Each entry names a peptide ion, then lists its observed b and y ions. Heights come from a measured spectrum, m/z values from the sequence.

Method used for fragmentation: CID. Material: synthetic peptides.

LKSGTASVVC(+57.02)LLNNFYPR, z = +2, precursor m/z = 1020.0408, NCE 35
329.218 10 b3
386.240 10 b4
435.235 140 y3
487.287 20 b5
558.325 80 b6
558.808 20 b11²⁺
582.303 110 y4
598.798 20 y9²⁺
645.357 50 b7
696.346 220 y5
697.866 40 y11²⁺
744.425 240 b8
802.927 20 b15²⁺
810.389 539 y6
843.493 240 b9
855.935 20 y15²⁺
884.459 210 b16²⁺
899.451 10 y16²⁺
923.473 400 y7
932.985 10 b17²⁺
963.499 180 y17²⁺
1003.524 110 b10
1036.557 230 y8
1116.608 150 b11
1196.588 929 y9
1229.692 260 b12
1295.656 999 y10
1343.735 90 b13
1394.725 240 y11
1457.778 50 b14
1481.757 450 y12
1552.794 200 y13
1604.846 120 b15
1653.842 50 y14
1710.863 100 y15
1767.910 200 b16
1797.895 210 y16
1864.963 10 b17

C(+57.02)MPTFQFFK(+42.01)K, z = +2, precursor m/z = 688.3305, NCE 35
292.078 140 b2
317.218 30 y2
443.745 10 y6²⁺
464.287 40 y3
490.179 10 b4
542.795 569 y8²⁺
608.315 20 y9²⁺
611.355 60 y4
615.278 10 b9²⁺
637.247 30 b5
739.414 60 y5
765.306 20 b6
886.482 50 y6
912.374 30 b7
987.530 30 y7
1059.443 20 b8
1084.583 999 y8
1229.548 70 b9

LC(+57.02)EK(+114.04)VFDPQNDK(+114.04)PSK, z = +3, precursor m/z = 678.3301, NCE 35
274.122 60 b2
331.198 80 y3
403.165 30 b3
465.736 20 y7²⁺
503.737 50 b7²⁺
514.262 999 y8²⁺
552.263 20 b8²⁺
571.775 120 y9²⁺
573.336 160 y4
616.292 50 b9²⁺
645.302 230 b4
688.362 30 y5
694.844 40 y11²⁺
730.827 60 b11²⁺
744.371 100 b5
802.405 120 y6
815.913 170 y12²⁺
851.896 70 b12²⁺
880.434 509 y13²⁺
891.439 90 b6
900.423 10 b13²⁺
930.464 30 y7
943.939 30 b14²⁺
960.449 90 y14²⁺
1006.466 340 b7
1027.517 100 y8
1142.544 20 y9
1289.612 10 y10

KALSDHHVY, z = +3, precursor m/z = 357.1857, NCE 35
157.115 30 b3²⁺
182.081 589 y1
209.608 160 y3²⁺
258.145 10 b5²⁺
278.137 350 y4²⁺
281.150 200 y2
313.223 20 b3
326.674 20 b6²⁺
335.651 20 y5²⁺
379.167 70 y6²⁺
395.204 400 b7²⁺
400.255 10 b4
418.208 60 y3
435.709 230 y7²⁺
444.738 440 b8²⁺
471.227 999 y8²⁺
515.282 70 b5
555.267 30 y4
652.341 40 b6
670.294 10 y5
757.326 40 y6

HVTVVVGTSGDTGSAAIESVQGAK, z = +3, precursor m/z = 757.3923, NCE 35
275.171 150 y3
397.232 30 b8²⁺
403.230 150 y4
416.232 10 y8²⁺
437.251 20 b4
487.269 40 y10²⁺
502.298 260 y5
526.772 10 b11²⁺
536.319 90 b5
559.296 50 y12²⁺
577.296 250 b12²⁺
589.330 679 y6
605.807 40 b13²⁺
609.820 50 y13²⁺
635.388 180 b6
649.323 110 b14²⁺
667.333 230 y14²⁺
684.841 200 b15²⁺
692.409 30 b7
718.373 709 y7
720.360 819 b16²⁺
739.360 430 y16²⁺
776.902 410 b17²⁺
793.457 70 b8
818.395 60 y18²⁺
831.457 430 y8
841.423 739 b18²⁺
867.929 10 y19²⁺
880.489 30 b9
884.939 190 b19²⁺
902.494 490 y9
917.463 220 y20²⁺
934.473 210 b20²⁺
937.510 30 b10
973.531 140 y10
998.503 969 b21²⁺
1017.521 50 y22²⁺
1027.013 50 b22²⁺
1052.537 30 b11
1060.563 40 y11
1062.532 999 b23²⁺
1117.585 110 y12
1153.585 80 b12
1210.606 20 b13
1218.632 20 y13
1368.675 30 b15
1390.681 10 y15
1439.713 20 b16